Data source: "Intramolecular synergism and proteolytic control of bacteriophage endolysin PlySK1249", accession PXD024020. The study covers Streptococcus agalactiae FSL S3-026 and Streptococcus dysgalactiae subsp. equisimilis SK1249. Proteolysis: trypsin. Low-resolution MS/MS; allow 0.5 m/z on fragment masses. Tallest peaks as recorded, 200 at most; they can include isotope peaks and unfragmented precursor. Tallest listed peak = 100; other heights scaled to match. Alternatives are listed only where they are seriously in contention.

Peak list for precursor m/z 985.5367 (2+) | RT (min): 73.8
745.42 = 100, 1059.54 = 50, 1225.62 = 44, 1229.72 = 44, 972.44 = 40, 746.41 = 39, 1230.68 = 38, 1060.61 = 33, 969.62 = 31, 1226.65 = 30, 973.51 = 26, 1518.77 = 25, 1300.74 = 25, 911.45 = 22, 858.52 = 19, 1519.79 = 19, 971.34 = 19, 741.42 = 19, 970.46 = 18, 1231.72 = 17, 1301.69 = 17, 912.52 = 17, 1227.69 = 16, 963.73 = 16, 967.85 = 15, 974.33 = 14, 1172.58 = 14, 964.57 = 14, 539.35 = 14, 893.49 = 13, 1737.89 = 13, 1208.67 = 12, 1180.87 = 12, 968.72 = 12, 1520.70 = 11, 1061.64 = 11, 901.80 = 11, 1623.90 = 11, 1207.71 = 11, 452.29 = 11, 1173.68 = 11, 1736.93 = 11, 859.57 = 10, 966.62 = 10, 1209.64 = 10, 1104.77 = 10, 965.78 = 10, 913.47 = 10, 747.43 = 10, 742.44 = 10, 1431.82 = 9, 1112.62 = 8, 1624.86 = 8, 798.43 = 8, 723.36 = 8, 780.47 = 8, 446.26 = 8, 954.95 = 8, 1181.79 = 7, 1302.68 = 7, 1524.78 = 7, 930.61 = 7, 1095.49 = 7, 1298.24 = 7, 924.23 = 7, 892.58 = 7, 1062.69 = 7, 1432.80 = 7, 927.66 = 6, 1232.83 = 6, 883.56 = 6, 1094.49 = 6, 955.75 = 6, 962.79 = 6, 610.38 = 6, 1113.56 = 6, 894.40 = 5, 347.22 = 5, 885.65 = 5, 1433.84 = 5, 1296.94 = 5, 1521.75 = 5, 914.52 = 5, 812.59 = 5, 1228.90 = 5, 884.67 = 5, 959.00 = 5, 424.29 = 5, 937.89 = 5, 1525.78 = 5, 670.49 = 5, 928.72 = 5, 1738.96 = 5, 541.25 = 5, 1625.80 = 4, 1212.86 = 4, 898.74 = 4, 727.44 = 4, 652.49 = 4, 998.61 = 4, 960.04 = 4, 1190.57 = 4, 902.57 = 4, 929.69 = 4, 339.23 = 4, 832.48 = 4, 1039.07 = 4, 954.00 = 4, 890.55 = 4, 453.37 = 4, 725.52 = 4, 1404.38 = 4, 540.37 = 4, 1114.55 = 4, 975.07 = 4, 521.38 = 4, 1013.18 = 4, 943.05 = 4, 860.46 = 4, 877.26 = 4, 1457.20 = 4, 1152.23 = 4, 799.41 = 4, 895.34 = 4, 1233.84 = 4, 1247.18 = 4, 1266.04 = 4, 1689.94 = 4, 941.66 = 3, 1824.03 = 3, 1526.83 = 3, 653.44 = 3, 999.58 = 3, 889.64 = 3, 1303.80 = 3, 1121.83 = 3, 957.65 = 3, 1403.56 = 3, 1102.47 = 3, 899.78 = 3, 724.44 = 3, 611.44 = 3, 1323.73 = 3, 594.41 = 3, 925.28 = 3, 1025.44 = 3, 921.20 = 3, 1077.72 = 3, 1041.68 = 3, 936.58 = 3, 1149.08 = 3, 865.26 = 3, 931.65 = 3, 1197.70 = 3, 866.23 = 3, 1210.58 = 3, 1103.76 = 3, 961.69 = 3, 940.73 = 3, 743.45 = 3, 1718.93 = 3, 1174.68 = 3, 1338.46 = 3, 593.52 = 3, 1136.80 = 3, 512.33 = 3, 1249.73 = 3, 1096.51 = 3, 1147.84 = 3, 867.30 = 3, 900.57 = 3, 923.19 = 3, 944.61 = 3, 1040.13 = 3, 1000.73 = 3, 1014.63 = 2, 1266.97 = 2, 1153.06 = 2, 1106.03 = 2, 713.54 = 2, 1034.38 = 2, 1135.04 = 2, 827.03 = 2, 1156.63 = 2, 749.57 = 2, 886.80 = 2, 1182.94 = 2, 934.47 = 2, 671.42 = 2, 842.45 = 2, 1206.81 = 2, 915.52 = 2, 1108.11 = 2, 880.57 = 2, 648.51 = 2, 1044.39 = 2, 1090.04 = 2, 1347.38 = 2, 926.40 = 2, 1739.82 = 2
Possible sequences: {"PALGISMAGLSNLPSDVISK": "99%"}
PTMs: none
Formula: C86H148N22O28S
Theoretical neutral mass: 1969.0554 Da
Explained intensity: 54%
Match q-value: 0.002
Measured neutral mass: 1969.059 Da
Order taken from the database: P1-A2, L3-G4, P14-D16
Interpreted peaks: 339.23: b4; 347.22: y3; 424.29: a5; 446.26: y4; 452.29: b5; 453.37: b5 iso1; 539.35: b6; 540.37: b6 iso1; 723.36: b8-H2O; 724.44: b8-H2O iso1; 727.44: y7-H2O; 741.42: b8; 742.44: b8 iso1; 745.42: y7; 746.41: y7 iso1; 780.47: b9-H2O; 798.43: b9; 799.41: b9 iso1; 858.52: y8; 859.57: y8 iso1; 893.49: b10-H2O; 894.40: b10-H2O iso1; 901.80: y18++; 911.45: b10; 972.44: y9; 973.51: y9 iso1; 998.61: b11; 1059.54: y10; 1060.61: y10 iso1; 1112.62: b12; 1113.56: b12 iso1; 1172.58: y11; 1173.68: y11 iso1; 1207.71: b13-H2O; 1208.67: b13-NH3; 1209.64: b13-NH3 iso1; 1225.62: b13; 1226.65: b13 iso1; 1229.72: y12; 1230.68: y12 iso1; 1300.74: y13; 1301.69: y13 iso1; 1431.82: y14; 1432.80: y14 iso1; 1518.77: y15; 1519.79: y15 iso1; 1524.78: b16; 1525.78: b16 iso1; 1623.90: b17; 1624.86: b17 iso1; 1718.93: b18-H2O; 1736.93: b18; 1737.89: b18 iso1; 1824.03: b19